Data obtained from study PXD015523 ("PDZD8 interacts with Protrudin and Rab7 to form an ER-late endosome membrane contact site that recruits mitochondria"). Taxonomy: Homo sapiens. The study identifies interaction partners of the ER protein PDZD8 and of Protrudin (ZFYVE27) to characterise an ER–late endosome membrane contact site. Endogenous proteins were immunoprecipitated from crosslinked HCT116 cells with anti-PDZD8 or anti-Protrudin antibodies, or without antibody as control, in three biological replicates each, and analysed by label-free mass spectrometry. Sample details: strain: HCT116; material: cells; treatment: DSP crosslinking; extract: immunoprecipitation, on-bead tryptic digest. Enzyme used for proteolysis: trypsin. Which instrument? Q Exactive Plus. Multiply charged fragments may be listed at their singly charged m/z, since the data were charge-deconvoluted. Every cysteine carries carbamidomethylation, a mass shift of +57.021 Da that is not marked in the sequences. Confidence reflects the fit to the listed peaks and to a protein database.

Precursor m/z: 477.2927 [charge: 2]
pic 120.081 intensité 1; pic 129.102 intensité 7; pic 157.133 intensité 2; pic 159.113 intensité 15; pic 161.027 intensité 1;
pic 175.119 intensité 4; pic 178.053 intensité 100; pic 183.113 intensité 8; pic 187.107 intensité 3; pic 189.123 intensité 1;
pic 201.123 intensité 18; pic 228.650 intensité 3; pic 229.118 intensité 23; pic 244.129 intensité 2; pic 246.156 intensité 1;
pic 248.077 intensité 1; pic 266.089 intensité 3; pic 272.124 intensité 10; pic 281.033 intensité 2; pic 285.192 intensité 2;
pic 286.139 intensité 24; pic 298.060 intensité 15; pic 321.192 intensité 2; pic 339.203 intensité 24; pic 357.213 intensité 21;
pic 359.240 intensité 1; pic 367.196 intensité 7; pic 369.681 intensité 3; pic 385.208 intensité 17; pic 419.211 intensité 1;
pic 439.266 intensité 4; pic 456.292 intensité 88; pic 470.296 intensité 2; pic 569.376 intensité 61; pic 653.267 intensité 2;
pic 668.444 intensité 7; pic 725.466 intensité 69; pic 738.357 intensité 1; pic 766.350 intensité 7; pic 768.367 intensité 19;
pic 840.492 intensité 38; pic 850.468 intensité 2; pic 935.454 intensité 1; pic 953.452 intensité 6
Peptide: LDGVIPLAR (firm, 99%)
Modified residues: none | Monoisotopic mass: 952.5706 Da | Bonds covered: 8 of 8 | Species: Homo sapiens | Observed mass: 952.571 Da | Order taken from the database: none
Peak identities:
175.12 → y(1)
246.16 → y(2)
359.24 → y(3)
456.29 → y(4)
228.65 → y(4)++
569.38 → y(5)
285.19 → y(5)++
668.44 → y(6)
725.47 → y(7)
840.49 → y(8)
229.12 → b(2)
286.14 → b(3)
385.21 → b(4)
439.27 → y(4)-NH3
367.20 → b(4)-H2O
201.12 → a(2)
357.21 → a(4)
272.12 → DGV internal